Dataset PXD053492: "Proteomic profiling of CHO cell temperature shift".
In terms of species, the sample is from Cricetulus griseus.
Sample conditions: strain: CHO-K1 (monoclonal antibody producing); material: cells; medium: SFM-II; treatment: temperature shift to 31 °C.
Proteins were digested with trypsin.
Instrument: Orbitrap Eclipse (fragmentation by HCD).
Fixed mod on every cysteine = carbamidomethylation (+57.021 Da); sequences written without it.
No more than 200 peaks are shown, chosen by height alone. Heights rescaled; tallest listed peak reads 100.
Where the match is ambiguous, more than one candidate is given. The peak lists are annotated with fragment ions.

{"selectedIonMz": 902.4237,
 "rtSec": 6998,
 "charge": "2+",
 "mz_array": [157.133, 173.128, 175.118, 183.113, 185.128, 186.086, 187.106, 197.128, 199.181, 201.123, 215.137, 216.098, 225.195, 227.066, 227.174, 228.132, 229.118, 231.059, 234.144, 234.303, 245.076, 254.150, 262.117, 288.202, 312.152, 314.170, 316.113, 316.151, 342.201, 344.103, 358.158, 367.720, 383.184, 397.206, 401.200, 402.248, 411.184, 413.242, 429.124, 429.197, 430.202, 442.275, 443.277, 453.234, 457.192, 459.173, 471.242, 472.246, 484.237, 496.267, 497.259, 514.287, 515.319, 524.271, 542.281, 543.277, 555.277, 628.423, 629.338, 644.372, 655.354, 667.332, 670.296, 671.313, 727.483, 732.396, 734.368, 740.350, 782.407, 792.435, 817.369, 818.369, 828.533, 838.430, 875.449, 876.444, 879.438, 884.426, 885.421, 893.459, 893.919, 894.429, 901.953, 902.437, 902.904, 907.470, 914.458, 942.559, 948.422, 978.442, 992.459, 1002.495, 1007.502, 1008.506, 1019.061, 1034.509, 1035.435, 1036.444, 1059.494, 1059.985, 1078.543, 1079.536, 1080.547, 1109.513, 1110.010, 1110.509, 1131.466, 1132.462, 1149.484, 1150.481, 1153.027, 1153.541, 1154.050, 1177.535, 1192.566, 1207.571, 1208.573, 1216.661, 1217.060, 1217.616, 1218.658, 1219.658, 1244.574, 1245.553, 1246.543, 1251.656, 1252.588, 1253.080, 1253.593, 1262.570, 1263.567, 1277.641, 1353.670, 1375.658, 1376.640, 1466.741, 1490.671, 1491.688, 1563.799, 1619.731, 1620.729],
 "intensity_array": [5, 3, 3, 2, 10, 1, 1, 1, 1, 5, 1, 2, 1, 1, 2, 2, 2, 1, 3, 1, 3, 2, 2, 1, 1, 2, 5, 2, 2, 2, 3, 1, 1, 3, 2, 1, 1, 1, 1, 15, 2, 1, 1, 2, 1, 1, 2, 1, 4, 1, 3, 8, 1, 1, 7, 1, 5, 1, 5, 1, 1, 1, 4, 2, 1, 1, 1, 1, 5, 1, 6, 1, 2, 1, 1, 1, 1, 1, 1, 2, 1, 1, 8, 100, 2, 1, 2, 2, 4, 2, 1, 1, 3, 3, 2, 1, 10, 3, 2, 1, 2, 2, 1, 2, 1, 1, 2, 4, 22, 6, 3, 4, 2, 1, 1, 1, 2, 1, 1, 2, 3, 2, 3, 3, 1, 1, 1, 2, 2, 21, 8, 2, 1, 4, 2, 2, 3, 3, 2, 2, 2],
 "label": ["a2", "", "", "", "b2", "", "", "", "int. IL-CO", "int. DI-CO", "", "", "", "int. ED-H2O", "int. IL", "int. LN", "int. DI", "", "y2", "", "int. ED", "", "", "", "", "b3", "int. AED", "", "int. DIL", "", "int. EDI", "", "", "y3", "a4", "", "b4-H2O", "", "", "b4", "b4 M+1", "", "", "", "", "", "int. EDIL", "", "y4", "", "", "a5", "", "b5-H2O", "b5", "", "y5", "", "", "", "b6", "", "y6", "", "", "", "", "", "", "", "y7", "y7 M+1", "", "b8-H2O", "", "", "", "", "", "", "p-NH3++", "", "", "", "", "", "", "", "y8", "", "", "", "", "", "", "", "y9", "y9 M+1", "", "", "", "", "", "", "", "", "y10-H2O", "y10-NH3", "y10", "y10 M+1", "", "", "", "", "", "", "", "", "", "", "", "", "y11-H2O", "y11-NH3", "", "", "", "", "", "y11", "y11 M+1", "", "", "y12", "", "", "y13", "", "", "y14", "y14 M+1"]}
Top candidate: LAEDILNSMFDASYSK
P(correct): 0.99
PTMs: none
Calculated monoisotopic mass: 1802.8397 Da
Error: -3.8 ppm
Intensity explained: 45%
Bond coverage: 13 of 15
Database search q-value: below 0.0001
Precursor neutral mass: 1802.833 Da
Order taken from the database: L1-A2, S15-K16